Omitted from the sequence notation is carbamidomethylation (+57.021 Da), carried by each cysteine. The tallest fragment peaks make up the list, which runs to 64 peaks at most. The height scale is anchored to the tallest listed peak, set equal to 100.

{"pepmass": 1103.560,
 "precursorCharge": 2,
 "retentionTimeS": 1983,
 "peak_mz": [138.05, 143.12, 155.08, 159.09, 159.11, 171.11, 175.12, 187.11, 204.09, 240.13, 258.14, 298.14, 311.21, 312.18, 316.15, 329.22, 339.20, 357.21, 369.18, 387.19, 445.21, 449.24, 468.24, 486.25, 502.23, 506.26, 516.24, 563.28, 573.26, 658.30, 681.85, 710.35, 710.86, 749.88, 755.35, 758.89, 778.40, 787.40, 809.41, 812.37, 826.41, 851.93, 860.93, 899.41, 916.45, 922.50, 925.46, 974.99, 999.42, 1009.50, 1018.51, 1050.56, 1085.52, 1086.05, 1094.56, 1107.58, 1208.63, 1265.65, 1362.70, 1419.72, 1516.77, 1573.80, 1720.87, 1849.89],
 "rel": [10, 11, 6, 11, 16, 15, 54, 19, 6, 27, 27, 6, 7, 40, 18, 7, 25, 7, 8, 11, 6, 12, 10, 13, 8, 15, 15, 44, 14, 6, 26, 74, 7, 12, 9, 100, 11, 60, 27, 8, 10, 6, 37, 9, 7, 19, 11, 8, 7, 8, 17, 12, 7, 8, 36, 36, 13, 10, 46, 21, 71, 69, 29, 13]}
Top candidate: AVSVEFGPGPGTGQLVFGGHHR (99%)
Calculated monoisotopic mass: 2205.1079 Da
Explained intensity: 88%
Backbone bonds with an ion: 20 of 21
Protein match: Multimerin-2 (MMRN2, Q9H8L6)
Protein positions: 873-894
Species: Homo sapiens
Neutral mass: 2205.105 Da
Ions assigned: y15^2 at 758.89, y6 at 710.35, y15 at 1516.77, y16 at 1573.80, b8 at 787.40, y1 at 175.12, y13 at 1362.70, y5 at 563.28, y2 at 312.18, y17^2 at 860.93, y10 at 1107.58, precursor-18^2 at 1094.56, y17 at 1720.87, b3 at 258.14, y7 at 809.41, b3-18 at 240.13, y13^2 at 681.85, b4-18 at 339.20, y14 at 1419.72, y8 at 922.50, int. VS at 187.11, int. SVE at 316.15, y20^2 at 1018.51, int. VS-28 at 159.11, b2 at 171.11, y4 at 506.26, y11 at 1208.63, b5 at 486.25, y18 at 1849.89, y15-18^2 at 749.88, y3 at 449.24, y9 at 1050.56, a2 at 143.12, y16-18^2 at 778.40, y18^2 at 925.46, b5-18 at 468.24, b9-18 at 826.41, y12 at 1265.65, y19^2 at 974.99, y20-18^2 at 1009.50, y18-18^2 at 916.45, a4 at 329.22, b4 at 357.21, int. SVE-18 at 298.14, y17-18^2 at 851.93, int. GP at 155.08

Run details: The sample analysed here came from Homo sapiens. The sample: material: urine; clinical group: healthy; extract: protein fraction (ultrafiltration retentate, digested); fraction: fraction 7-9; method: LC-MS/MS, Q Exactive. Note that fragmentation was by HCD.